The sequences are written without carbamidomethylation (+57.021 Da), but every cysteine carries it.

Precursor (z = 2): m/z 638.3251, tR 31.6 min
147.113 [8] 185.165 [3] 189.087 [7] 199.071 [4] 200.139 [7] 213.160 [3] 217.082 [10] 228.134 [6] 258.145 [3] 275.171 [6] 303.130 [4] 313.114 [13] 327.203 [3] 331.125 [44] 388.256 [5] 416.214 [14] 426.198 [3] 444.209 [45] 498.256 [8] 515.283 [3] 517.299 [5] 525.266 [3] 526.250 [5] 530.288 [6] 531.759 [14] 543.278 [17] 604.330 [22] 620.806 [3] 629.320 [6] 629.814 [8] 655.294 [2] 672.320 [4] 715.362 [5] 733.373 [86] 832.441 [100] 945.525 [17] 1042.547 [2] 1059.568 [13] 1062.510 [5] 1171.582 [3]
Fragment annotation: 147.113 [y1+]; 275.171 [y2+]; 388.256 [y3+]; 517.299 [y4+]; 604.330 [y5+]; 733.373 [y6+]; 832.441 [y7+]; 945.525 [y8+]; 1059.568 [y9+]; 530.288 [y9++]; 217.082 [b2+]; 331.125 [b3+]; 444.209 [b4+]; 543.278 [b5+]; 672.320 [b6+]; 258.145 [y2-NH3+]; 715.362 [y6-H2O+]; 1042.547 [y9-NH3+]; 199.071 [b2-H2O+]; 313.114 [b3-H2O+]; 426.198 [b4-H2O+]; 525.266 [b5-H2O+]; 526.250 [b5-NH3+]; 655.294 [b6-NH3+]; 189.087 [a2+]; 303.130 [a3+]; 416.214 [a4+]; 515.283 [a5+]; 629.320 [p-H2O++]; 629.814 [p-NH3++]; 185.165 [int(LV-CO)]; 200.139 [int(NL-CO)]; 213.160 [int(LV)]; 228.134 [int(NL)]; 327.203 [int(NLV)]
Proposed sequence: DTNLVESEIQK
ID confidence: 99%
Could also be: n/a
Molecular formula: C53H90N14O22; Bonds covered: 9 of 10; Precursor neutral mass: 1274.636 Da

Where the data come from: Sample conditions: run type: standard. How were the ions fragmented? By HCD. These are synthetic peptides, not a digest.